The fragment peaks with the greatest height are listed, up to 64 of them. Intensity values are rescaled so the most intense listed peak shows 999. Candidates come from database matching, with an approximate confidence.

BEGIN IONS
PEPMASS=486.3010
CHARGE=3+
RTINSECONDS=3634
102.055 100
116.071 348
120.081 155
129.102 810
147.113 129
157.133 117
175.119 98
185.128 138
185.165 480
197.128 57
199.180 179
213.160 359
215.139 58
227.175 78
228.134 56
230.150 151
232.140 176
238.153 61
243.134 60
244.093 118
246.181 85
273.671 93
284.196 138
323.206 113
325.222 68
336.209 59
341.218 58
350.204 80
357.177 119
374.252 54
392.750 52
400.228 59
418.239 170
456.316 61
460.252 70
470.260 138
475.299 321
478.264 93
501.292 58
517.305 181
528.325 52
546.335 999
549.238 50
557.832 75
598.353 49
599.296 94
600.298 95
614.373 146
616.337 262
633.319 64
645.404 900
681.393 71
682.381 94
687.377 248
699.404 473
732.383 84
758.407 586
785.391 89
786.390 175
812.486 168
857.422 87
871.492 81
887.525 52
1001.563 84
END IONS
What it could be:
1. TKLLNEIVATARK, 0.99
Calculated mass: 1455.8773 Da
Precursor mass error: +2.6 ppm
Matched intensity: 53%
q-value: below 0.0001
Neutral mass: 1455.881 Da
Residues whose order the peaks leave open: T1-K2, A11-R12
Fragment assignments: 102.055 = imm. E, 129.102 = y1-H2O, 147.113 = y1, 230.150 = b2, 238.153 = y4++, 273.671 = y5++, 284.196 = int IVA, 323.206 = y6++, 325.222 = b3-H2O, 341.218 = int LLN, 350.204 = b6++, 357.177 = int LNE, 374.252 = y3, 400.228 = int ATAR, 456.316 = b4, 470.260 = int LLNE, 475.299 = y4, 501.292 = y9++, 528.325 = y5-H2O, 546.335 = y5, 557.832 = y10++, 614.373 = y11++, 645.404 = y6, 681.393 = b6-H2O, 682.381 = b6-NH3, 699.404 = b6, 812.486 = b7, 887.525 = y8, 1001.563 = y9

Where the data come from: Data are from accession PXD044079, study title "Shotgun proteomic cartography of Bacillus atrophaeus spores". The sample was obtained from Bacillus atrophaeus ATCC 9372. The sample: strain: ATCC 9372; material: spores; extract: SDS-PAGE single band, trypsin digest. Digestion enzyme: trypsin. The experiment used Q Exactive HF as its mass spectrometer.